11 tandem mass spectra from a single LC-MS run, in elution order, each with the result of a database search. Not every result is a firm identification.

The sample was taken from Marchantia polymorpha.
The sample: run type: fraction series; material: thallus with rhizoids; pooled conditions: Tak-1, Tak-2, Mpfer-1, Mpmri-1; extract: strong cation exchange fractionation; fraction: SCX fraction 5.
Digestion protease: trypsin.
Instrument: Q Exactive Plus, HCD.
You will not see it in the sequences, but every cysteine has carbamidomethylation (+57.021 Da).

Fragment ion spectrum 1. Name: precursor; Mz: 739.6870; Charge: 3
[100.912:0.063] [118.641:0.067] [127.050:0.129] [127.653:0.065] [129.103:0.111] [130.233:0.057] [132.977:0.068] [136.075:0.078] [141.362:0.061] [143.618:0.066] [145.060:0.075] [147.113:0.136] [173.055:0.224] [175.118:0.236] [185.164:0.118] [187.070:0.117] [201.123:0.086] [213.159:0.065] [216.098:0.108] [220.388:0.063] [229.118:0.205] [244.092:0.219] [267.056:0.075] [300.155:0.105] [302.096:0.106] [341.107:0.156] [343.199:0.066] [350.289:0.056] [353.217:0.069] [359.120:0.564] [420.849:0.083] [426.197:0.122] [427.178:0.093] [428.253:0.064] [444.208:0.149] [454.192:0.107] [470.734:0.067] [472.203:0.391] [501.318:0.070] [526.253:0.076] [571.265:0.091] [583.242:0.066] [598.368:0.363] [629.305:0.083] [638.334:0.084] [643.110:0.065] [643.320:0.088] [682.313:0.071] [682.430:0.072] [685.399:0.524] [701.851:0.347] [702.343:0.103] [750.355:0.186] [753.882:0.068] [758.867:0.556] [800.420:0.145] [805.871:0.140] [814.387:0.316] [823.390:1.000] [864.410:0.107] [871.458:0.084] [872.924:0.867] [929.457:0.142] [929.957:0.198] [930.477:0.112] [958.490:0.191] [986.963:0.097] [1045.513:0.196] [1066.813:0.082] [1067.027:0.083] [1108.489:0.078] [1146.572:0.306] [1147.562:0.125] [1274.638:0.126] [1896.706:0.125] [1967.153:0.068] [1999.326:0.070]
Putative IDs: {"GDADLVENGAQTSSADSPPTKR isolated at M+1": "almost certain"}
Backbone bonds with an ion: 17 of 21
Matched peaks:
m/z 145.060: a2
m/z 173.055: b2
m/z 175.118: y1
m/z 185.164: internal LV-28
m/z 187.070: internal DA
m/z 201.123: internal DL-28
m/z 213.159: internal LV
m/z 216.098: a3
m/z 229.118: internal DL
m/z 244.092: b3
m/z 300.155: internal ADL
m/z 302.096: internal DAD
m/z 341.107: b4-18
m/z 343.199: y6^2
m/z 359.120: b4
m/z 444.208: a5
m/z 454.192: b5-18
m/z 472.203: b5
m/z 501.318: y4
m/z 571.265: b6
m/z 598.368: y5
m/z 629.305: y12-17^2
m/z 682.313: b7-18
m/z 685.399: y6
m/z 701.851: y14^2
m/z 750.355: y15-17^2
m/z 758.867: y15^2
m/z 800.420: y7
m/z 814.387: y16-18^2
m/z 823.390: y16^2
m/z 864.410: y17-17^2
m/z 871.458: y8
m/z 872.924: y17^2
m/z 929.457: y18^2
m/z 929.957: y18^2 13C
m/z 958.490: y9
m/z 986.963: y19^2
m/z 1045.513: y10
m/z 1146.572: y11
m/z 1274.638: y12

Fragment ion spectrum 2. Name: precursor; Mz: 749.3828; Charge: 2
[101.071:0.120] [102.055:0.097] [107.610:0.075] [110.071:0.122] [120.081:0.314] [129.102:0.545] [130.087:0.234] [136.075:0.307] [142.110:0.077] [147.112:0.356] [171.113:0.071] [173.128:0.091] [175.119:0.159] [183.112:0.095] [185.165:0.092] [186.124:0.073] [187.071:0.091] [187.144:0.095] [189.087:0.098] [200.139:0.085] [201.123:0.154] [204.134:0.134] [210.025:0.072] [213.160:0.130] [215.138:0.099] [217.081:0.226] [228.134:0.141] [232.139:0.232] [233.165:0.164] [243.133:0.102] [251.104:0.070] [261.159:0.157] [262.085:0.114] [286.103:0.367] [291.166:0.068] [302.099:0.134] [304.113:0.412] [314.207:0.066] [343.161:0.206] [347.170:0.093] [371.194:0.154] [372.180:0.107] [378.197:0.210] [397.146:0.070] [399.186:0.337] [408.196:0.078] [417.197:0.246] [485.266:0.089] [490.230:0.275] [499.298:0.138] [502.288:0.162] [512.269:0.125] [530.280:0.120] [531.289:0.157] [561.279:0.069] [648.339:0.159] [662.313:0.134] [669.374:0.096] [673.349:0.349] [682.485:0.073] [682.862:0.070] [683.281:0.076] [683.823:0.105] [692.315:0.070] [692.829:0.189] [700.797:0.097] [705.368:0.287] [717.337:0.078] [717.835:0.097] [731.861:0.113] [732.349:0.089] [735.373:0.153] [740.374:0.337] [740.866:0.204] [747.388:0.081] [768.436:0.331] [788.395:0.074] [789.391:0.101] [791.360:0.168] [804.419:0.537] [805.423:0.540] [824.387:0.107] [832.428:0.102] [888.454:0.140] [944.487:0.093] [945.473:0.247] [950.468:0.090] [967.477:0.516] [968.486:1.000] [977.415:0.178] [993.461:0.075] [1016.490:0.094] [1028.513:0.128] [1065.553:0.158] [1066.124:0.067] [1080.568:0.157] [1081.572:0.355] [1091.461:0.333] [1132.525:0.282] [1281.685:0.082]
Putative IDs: {"TDSLLYGSVDNGKK isolated at M+1": "almost certain"}
Backbone bonds with an ion: 6 of 13
Matched peaks:
m/z 129.102: y1-18
m/z 130.087: y1-17
m/z 136.075: immonium Y
m/z 147.112: y1
m/z 189.087: a2
m/z 217.081: b2
m/z 286.103: b3-18
m/z 304.113: b3
m/z 314.207: internal SLL
m/z 399.186: b4-18
m/z 417.197: b4
m/z 502.288: a5
m/z 512.269: b5-18
m/z 530.280: b5
m/z 531.289: b5 13C
m/z 732.349: b7-18
m/z 740.374: precursor-17^2
m/z 804.419: y8
m/z 805.423: y8 13C
m/z 967.477: y9
m/z 968.486: y9 13C
m/z 1080.568: y10
m/z 1081.572: y10 13C

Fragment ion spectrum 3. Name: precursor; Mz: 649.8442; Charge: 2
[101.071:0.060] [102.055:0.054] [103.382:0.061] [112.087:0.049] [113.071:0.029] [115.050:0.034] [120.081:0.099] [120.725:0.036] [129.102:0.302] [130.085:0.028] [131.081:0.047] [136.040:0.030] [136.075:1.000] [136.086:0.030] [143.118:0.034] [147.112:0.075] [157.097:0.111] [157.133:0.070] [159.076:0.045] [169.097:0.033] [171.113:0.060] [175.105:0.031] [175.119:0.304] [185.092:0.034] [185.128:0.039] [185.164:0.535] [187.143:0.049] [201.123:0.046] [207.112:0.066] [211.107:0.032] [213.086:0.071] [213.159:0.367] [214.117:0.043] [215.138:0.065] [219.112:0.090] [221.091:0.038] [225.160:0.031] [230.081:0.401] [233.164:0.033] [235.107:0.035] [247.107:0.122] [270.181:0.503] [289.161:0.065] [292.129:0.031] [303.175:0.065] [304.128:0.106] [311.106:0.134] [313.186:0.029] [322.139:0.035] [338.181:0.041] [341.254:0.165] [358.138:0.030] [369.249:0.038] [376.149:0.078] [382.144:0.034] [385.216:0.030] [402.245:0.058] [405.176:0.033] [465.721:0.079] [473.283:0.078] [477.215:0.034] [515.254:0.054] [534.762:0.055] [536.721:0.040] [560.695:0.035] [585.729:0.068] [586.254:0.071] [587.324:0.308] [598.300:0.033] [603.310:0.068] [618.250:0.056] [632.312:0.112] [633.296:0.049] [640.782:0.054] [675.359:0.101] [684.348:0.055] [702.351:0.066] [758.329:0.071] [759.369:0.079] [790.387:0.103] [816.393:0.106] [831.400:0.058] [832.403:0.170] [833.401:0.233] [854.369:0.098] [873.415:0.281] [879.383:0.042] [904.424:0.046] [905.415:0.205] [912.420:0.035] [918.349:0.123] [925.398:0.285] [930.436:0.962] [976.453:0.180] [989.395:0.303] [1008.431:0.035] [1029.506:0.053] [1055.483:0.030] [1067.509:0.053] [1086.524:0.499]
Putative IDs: {"VIGVGGGGN(deam)NAINR": "almost certain"}
Backbone bonds with an ion: 12 of 13
Matched peaks:
m/z 112.087: immonium R-17
m/z 175.119: y1
m/z 185.164: a2
m/z 213.159: b2
m/z 214.117: internal GVG
m/z 270.181: b3
m/z 289.161: y2
m/z 341.254: a4
m/z 358.138: internal GN(deam)NA
m/z 369.249: b4
m/z 385.216: y3-17
m/z 402.245: y3
m/z 465.721: y10^2
m/z 473.283: y4
m/z 515.254: y11^2
m/z 587.324: y5
m/z 702.351: y6
m/z 759.369: y7
m/z 816.393: y8
m/z 873.415: y9
m/z 930.436: y10
m/z 1029.506: y11
m/z 1086.524: y12

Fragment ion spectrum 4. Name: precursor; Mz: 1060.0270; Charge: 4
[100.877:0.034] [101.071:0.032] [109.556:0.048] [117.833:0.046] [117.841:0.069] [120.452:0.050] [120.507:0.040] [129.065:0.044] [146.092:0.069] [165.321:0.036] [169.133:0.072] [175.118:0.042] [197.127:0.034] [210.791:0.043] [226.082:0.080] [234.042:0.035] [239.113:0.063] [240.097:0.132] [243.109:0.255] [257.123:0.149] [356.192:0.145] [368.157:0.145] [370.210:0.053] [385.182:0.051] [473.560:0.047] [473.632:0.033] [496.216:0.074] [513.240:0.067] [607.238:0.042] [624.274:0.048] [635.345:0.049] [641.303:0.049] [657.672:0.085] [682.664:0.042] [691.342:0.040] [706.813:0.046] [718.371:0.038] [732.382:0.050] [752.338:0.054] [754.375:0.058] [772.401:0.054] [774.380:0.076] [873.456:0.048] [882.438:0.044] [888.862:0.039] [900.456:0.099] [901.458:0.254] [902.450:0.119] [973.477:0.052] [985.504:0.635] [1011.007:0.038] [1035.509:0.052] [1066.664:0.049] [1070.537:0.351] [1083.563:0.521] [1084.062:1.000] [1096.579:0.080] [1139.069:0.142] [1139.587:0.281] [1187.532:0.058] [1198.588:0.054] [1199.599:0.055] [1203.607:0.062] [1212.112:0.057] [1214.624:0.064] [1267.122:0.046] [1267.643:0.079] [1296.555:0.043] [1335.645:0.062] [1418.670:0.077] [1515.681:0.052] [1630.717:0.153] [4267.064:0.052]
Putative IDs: {"NQISGSTDQQQLQQQQQQPVPAPQQLHQPPSVMQQQR isolated at M+3": "about even", "NQISGSTDQQQLQQQQQ(deam)QPVPAPQQLHQPPSVMQQQR isolated at M+2": "less likely", "NQISGSTDQQQLQQQQQQ(deam)PVPAPQQLHQPPSVMQQQR isolated at M+2": "less likely"}
The 1 Da shift has two readings: isotope or deamidation.
Matched peaks (best match):
m/z 101.071: immonium Q
m/z 175.118: y1
m/z 226.082: b2-17
m/z 243.109: b2
m/z 356.192: b3
m/z 370.210: internal QQL
m/z 385.182: internal QQQ
m/z 513.240: internal QQQQ
m/z 635.345: internal PAPQQL
m/z 732.382: internal PQQLHQ
m/z 901.458: y15^2
m/z 973.477: y8
m/z 985.504: y17^2
m/z 1070.537: y9
m/z 1083.563: y19^2
m/z 1084.062: y19^2 13C
m/z 1139.069: y20-17^2
m/z 1187.532: b11
m/z 1198.588: y10
m/z 1199.599: y10 13C
m/z 1267.122: y22-17^2
m/z 1335.645: y11

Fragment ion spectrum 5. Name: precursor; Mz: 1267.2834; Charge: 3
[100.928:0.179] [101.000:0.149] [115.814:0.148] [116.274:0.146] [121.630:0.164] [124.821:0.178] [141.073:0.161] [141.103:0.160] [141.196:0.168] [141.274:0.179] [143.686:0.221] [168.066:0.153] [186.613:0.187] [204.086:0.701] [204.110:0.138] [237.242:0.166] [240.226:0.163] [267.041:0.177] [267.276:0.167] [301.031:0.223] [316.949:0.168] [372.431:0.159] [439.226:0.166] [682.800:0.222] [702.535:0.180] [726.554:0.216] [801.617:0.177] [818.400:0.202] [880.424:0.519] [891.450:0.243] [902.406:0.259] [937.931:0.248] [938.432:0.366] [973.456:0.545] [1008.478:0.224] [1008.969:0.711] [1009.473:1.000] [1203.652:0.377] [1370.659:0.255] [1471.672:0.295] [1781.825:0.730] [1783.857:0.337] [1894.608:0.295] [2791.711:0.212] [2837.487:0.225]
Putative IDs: {"AGEPFGGEEKKEETTAAAAAAPAAATATTAATTTTTSESK isolated at M+2": "about even"}
Matched peaks:
m/z 891.450: y19^2
m/z 902.406: b18^2
m/z 937.931: b19^2
m/z 938.432: y9-17
m/z 973.456: b20^2
m/z 1008.478: y10-18
m/z 1008.969: b21^2
m/z 1009.473: y10-17
m/z 1370.659: y14
m/z 1471.672: b14-18

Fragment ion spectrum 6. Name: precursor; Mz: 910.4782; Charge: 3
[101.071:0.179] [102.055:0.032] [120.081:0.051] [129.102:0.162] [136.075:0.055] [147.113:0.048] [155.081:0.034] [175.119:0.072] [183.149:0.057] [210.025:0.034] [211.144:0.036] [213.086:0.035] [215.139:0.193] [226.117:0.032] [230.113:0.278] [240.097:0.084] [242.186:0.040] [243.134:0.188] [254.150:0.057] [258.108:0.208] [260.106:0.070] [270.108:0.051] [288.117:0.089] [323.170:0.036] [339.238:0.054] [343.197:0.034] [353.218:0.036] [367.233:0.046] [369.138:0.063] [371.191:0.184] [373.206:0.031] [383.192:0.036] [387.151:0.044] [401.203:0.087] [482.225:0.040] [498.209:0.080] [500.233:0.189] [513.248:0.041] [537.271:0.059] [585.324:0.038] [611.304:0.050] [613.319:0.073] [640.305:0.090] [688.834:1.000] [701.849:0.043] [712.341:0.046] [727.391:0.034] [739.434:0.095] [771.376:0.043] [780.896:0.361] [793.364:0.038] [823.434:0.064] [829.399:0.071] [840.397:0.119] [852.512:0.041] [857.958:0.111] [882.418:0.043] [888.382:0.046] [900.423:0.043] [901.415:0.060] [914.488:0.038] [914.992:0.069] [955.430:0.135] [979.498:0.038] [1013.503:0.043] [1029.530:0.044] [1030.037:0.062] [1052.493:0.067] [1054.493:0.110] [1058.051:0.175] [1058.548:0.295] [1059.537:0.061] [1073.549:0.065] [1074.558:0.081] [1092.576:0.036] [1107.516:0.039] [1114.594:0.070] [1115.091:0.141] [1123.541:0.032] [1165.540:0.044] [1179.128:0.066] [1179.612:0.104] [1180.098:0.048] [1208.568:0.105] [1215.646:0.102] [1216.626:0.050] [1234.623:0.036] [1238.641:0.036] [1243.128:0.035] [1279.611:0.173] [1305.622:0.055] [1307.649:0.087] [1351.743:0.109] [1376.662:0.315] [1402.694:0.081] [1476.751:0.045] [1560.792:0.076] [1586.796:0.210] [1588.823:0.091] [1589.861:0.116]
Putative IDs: {"IEQELGTEIKPIPPQVDQTIYCR isolated at M+2": "almost certain"}
Backbone bonds with an ion: 20 of 22
Matched peaks:
m/z 101.071: immonium Q
m/z 102.055: immonium E
m/z 136.075: immonium Y
m/z 175.119: y1
m/z 183.149: internal PI-28
m/z 211.144: internal PI
m/z 215.139: a2
m/z 226.117: internal PQ
m/z 230.113: internal QT
m/z 240.097: internal EQ-18
m/z 242.186: internal IK
m/z 243.134: b2
m/z 258.108: internal EQ
m/z 270.108: internal GTE-18
m/z 288.117: internal GTE
m/z 323.170: internal PPQ
m/z 339.238: internal IKP
m/z 343.197: a3
m/z 369.138: internal EQE-18
m/z 371.191: b3
m/z 387.151: internal EQE
m/z 401.203: internal ELGT
m/z 482.225: b4-18
m/z 498.209: y3
m/z 500.233: b4
m/z 585.324: a5
m/z 611.304: y4
m/z 613.319: b5
m/z 640.305: y10^2
m/z 688.834: y11^2
m/z 712.341: y5
m/z 771.376: b7
m/z 840.397: y6
m/z 857.958: y14^2
m/z 882.418: b8-18
m/z 900.423: b8
m/z 914.488: y15^2
m/z 914.992: y15^2 13C
m/z 955.430: y7
m/z 1013.503: b9
m/z 1029.530: y17^2
m/z 1030.037: y17^2 13C
m/z 1054.493: y8
m/z 1058.051: y18^2
m/z 1058.548: y18^2 13C
m/z 1114.594: y19^2
m/z 1115.091: y19^2 13C
m/z 1165.540: y9-17
m/z 1179.128: y20^2
m/z 1234.623: y21-17^2
m/z 1238.641: b11
m/z 1243.128: y21^2
m/z 1279.611: y10
m/z 1307.649: y22^2
m/z 1351.743: b12
m/z 1376.662: y11
m/z 1586.796: y13

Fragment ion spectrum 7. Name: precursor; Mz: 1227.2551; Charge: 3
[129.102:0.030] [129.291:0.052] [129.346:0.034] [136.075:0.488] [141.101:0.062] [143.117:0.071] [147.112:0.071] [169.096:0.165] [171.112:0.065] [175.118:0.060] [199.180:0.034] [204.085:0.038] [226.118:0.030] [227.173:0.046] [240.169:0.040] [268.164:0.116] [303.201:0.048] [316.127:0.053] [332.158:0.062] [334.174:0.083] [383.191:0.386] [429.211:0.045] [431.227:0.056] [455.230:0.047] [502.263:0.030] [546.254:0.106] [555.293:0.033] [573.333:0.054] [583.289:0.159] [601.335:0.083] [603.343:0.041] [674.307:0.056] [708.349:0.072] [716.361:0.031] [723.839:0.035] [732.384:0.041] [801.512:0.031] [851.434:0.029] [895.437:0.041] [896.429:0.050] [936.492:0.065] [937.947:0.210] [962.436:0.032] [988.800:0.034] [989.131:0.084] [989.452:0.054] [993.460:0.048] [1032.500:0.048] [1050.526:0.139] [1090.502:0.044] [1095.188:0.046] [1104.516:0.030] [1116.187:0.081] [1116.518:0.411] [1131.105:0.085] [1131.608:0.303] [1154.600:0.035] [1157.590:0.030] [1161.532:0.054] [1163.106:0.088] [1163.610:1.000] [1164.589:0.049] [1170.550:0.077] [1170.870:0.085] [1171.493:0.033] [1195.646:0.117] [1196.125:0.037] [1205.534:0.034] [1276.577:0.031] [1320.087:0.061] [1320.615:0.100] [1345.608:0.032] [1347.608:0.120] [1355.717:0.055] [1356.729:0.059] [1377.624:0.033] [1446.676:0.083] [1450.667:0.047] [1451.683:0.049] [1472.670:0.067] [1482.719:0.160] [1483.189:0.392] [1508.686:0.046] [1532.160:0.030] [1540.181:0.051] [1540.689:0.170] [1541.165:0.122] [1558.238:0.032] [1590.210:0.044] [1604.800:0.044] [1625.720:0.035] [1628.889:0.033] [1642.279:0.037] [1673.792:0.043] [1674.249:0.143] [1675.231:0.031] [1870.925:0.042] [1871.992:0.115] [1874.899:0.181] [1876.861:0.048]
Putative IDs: {"GIYPAVDPLDSTSTM(ox)LQPW(diox)IVGEEHYETAQGVK": "highly likely"}
Backbone bonds with an ion: 18 of 32
Matched peaks:
m/z 129.102: y1-18
m/z 136.075: immonium Y
m/z 143.117: a2
m/z 147.112: y1
m/z 171.112: b2
m/z 268.164: internal PAV
m/z 303.201: y3
m/z 332.158: internal YPA
m/z 334.174: b3
m/z 383.191: internal PAVD
m/z 429.211: internal PW(diox)I
m/z 431.227: b4
m/z 502.263: b5
m/z 573.333: a6
m/z 601.335: b6
m/z 603.343: y6
m/z 674.307: y12^2
m/z 716.361: b7
m/z 723.839: y13^2
m/z 732.384: y7
m/z 895.437: y8
m/z 937.947: y16^2
m/z 993.460: y17-17^2
m/z 1032.500: y9
m/z 1116.187: y30^3
m/z 1161.532: y10
m/z 1170.550: y31^3
m/z 1276.577: y22^2
m/z 1347.608: y12
m/z 1377.624: y24^2
m/z 1446.676: y13
m/z 1540.181: y27^2
m/z 1540.689: y27^2 13C
m/z 1673.792: y30^2
m/z 1874.899: y16

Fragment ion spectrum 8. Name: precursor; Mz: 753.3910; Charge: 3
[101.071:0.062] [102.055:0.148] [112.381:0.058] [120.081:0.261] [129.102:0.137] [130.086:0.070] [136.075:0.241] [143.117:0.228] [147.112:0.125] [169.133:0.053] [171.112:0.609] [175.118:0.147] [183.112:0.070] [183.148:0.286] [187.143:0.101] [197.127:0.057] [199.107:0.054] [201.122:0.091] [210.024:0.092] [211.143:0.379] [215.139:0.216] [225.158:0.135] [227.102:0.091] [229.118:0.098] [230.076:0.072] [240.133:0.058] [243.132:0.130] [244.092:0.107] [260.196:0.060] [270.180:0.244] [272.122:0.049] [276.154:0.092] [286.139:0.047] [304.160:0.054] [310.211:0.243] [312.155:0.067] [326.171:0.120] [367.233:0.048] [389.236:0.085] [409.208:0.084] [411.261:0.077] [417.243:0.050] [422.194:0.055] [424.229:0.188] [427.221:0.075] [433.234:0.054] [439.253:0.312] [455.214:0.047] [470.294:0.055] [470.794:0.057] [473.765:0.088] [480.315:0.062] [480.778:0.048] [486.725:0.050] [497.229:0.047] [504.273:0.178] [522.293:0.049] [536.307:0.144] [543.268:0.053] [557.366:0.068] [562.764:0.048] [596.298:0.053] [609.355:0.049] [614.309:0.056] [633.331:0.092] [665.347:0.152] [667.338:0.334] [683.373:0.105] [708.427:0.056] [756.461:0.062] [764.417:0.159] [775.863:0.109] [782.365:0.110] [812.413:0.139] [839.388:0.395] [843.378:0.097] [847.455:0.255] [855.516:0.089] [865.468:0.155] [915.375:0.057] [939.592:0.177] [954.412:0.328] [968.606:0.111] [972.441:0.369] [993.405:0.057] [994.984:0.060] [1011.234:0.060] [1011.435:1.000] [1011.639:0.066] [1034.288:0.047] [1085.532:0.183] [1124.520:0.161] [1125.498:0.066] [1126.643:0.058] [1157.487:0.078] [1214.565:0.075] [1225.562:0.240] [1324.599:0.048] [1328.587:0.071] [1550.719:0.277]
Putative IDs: {"GLVPIVEPEVTLGDGDYSIER": "almost certain"}
Backbone bonds with an ion: 16 of 20
Matched peaks:
m/z 102.055: immonium E
m/z 136.075: immonium Y
m/z 143.117: a2
m/z 171.112: b2
m/z 175.118: y1
m/z 230.076: internal GDG
m/z 270.180: b3
m/z 286.139: internal LGD
m/z 304.160: y2
m/z 310.211: internal LVP
m/z 326.171: internal VEP
m/z 367.233: b4
m/z 417.243: y3
m/z 439.253: internal PIVE
m/z 455.214: internal VEPE
m/z 480.315: b5
m/z 504.273: y4
m/z 536.307: internal PIVEP
m/z 562.764: y10^2
m/z 665.347: internal PIVEPE
m/z 667.338: y5
m/z 708.427: b7
m/z 775.863: y14^2
m/z 782.365: y6
m/z 839.388: y7
m/z 954.412: y8
m/z 994.984: y18^2
m/z 1011.435: y9
m/z 1124.520: y10
m/z 1225.562: y11
m/z 1550.719: y14

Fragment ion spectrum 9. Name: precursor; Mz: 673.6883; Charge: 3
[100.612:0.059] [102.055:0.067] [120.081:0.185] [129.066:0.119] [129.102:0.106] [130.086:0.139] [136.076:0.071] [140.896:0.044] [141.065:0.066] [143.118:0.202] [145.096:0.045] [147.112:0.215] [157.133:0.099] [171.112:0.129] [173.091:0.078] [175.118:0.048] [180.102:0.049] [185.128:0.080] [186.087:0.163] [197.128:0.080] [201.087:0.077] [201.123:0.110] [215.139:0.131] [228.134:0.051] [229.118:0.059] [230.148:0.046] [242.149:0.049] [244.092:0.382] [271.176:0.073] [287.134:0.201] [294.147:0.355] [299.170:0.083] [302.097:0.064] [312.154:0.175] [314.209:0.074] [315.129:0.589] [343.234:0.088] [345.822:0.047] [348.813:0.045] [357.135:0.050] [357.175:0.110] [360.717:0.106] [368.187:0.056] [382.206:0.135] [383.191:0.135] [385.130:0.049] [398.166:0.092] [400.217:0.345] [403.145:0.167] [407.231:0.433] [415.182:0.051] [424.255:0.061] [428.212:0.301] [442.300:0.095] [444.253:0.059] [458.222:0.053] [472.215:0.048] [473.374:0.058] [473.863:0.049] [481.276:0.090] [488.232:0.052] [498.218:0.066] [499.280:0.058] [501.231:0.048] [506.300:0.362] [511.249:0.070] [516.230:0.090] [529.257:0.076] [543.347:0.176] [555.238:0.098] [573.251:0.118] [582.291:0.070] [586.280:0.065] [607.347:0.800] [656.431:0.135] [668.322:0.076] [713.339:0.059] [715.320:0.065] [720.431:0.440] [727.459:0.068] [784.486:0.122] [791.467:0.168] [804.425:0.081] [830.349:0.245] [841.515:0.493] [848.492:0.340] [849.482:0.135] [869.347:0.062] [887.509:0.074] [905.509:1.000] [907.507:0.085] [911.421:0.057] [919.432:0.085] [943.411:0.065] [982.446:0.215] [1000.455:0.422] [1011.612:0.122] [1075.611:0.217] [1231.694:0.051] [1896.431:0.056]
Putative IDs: {"AGDAITADDLGIGGALTVLM(ox)K isolated at M+1": "almost certain"}
Backbone bonds with an ion: 18 of 20
Matched peaks:
m/z 129.066: b2
m/z 129.102: y1-18
m/z 130.086: y1-17
m/z 143.118: internal LG-28
m/z 145.096: internal TA-28
m/z 147.112: y1
m/z 157.133: internal AI-28
m/z 171.112: internal LG
m/z 173.091: internal TA
m/z 185.128: internal AI
m/z 186.087: internal GGA
m/z 197.128: internal IT-18
m/z 201.123: internal TV
m/z 215.139: internal IT
m/z 228.134: internal GIG
m/z 229.118: internal DL
m/z 230.148: y2-64
m/z 242.149: internal GAL
m/z 244.092: b3
m/z 287.134: a4
m/z 294.147: y2
m/z 299.170: internal IGGA
m/z 302.097: internal ADD
m/z 314.209: internal LTV
m/z 315.129: b4
m/z 343.234: y3-64
m/z 357.175: internal GDAI
m/z 360.717: y6^2
m/z 400.217: a5
m/z 403.145: internal TADD
m/z 407.231: y3
m/z 415.182: internal ADDL
m/z 428.212: b5
m/z 442.300: y4-64
m/z 444.253: y9-18^2
m/z 506.300: y4
m/z 511.249: b6-18
m/z 529.257: b6
m/z 543.347: y5-64
m/z 582.291: b7-18
m/z 607.347: y5
m/z 656.431: y6-64
m/z 715.320: b8
m/z 720.431: y6
m/z 784.486: y8-64
m/z 791.467: y7
m/z 830.349: b9
m/z 841.515: y9-64
m/z 848.492: y8
m/z 905.509: y9
m/z 982.446: b11-18
m/z 1000.455: b11
m/z 1011.612: y11-64
m/z 1075.611: y11

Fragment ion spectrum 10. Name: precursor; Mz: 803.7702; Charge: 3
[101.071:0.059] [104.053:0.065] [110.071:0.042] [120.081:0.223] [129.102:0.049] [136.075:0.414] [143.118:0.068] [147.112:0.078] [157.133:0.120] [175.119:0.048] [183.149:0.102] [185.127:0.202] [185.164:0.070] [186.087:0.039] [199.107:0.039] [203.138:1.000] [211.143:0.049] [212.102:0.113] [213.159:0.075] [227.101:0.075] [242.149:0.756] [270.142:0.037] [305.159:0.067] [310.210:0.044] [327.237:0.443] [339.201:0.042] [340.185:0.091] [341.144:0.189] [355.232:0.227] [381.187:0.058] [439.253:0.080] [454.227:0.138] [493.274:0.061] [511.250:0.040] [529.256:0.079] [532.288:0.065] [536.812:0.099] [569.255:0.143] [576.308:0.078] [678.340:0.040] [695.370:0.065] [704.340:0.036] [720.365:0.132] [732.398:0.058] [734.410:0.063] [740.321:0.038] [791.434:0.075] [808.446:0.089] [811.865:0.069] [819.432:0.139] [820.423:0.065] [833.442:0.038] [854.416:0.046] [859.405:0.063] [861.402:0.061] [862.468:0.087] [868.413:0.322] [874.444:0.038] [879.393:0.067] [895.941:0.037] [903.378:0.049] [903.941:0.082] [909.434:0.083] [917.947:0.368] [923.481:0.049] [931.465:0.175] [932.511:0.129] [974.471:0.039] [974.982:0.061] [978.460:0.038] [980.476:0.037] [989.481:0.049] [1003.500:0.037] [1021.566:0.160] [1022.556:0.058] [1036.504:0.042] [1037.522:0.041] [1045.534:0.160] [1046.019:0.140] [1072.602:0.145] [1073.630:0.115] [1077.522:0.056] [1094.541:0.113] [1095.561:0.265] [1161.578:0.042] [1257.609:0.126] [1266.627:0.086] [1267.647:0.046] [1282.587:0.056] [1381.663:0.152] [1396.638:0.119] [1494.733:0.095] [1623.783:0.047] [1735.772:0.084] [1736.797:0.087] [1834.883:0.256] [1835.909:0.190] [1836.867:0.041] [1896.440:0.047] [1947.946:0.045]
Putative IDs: {"AGGFFGGN(deam)GIVGAQTPLGAGLAFAQK isolated at M+2": "less likely"}
Matched peaks:
m/z 101.071: a2
m/z 120.081: immonium F
m/z 129.102: y1-18
m/z 147.112: y1
m/z 186.087: b3
m/z 339.201: y6^2
m/z 493.274: y4
m/z 536.812: y11^2
m/z 734.410: y7
m/z 862.468: y9
m/z 879.393: b10
m/z 978.460: b11
m/z 1072.602: y11

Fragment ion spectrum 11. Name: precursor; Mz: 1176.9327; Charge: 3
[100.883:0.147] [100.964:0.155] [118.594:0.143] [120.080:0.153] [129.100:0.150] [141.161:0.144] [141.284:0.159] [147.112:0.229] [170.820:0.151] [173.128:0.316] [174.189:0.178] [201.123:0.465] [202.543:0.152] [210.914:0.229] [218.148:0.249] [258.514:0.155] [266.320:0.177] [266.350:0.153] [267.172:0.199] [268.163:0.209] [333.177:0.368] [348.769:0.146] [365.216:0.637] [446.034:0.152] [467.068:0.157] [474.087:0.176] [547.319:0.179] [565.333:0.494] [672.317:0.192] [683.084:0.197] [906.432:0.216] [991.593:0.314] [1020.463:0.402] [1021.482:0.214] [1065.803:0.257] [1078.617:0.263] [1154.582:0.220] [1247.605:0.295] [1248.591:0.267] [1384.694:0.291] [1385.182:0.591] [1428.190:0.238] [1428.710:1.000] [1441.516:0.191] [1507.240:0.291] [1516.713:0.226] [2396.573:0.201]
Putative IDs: {"TVPPAVPGIVFLSGGQSEEEATLNLNAM(ox)NQLDAK isolated at M+2": "highly likely"}
Backbone bonds with an ion: 9 of 33
Matched peaks:
m/z 120.080: immonium F
m/z 129.100: y1-18
m/z 147.112: y1
m/z 173.128: a2
m/z 201.123: b2
m/z 218.148: y2
m/z 268.163: internal PAV
m/z 333.177: y3
m/z 365.216: internal VPPA
m/z 547.319: b6-18
m/z 565.333: b6
m/z 906.432: y8
m/z 1020.463: y9
m/z 1078.617: b11
m/z 1247.605: y11